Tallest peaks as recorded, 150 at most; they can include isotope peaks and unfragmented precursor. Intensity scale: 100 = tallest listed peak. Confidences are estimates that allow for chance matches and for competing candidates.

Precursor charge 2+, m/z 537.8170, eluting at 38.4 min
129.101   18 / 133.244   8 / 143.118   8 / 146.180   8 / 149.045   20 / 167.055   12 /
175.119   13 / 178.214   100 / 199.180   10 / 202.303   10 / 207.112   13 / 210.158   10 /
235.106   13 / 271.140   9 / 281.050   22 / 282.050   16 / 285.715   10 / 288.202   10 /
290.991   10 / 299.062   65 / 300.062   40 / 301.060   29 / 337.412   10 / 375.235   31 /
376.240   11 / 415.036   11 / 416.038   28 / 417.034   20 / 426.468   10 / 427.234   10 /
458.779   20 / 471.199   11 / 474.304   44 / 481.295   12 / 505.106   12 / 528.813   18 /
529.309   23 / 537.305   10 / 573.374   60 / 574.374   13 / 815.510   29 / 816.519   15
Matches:
1. GTTK[GG]VVSIR - confident, 99%
Formula: C45H83N15O15
Precursor error: +0.1 ppm
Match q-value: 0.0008
From protein: Zinc finger MYM-type protein 3 (ZMYM3, Q14202)
Position in protein: 1248-1256
Species: Homo sapiens
Order not fixed by the main ion series: G1-T2
Fragment annotation: 175.119 = y1 | 288.202 = y2 | 375.235 = y3 | 376.240 = y3 13C | 458.779 = y7(2+) | 474.304 = y4 | 528.813 = prec-18(2+) | 529.309 = prec-17(2+) | 573.374 = y5 | 574.374 = y5 13C | 815.510 = y6 | 816.519 = y6 13C

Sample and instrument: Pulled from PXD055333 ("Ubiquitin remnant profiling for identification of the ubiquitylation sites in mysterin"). Organism: Homo sapiens. Conditions of this sample: strain: HEK293T; material: cells; genotype: mysterin RING finger mutant (H4014N) overexpression; extract: K-ε-GG ubiquitin remnant peptide enrichment. Digestion of the proteins employed trypsin. Instrument used: Orbitrap Fusion Lumos. Fragmentation used: HCD.